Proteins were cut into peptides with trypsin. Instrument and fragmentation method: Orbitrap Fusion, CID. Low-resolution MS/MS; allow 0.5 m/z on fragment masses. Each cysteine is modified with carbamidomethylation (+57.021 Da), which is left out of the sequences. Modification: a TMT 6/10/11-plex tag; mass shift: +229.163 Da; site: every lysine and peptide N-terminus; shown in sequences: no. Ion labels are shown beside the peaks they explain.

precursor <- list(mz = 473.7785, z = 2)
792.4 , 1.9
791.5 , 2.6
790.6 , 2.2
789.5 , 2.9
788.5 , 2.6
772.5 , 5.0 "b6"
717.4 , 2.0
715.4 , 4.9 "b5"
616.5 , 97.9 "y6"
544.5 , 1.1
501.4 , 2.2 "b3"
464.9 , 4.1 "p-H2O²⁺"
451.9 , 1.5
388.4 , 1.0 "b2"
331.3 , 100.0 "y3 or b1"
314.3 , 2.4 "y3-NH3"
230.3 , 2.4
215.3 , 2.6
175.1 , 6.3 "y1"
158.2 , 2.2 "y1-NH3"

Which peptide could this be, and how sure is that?
TGLDVGR [confident]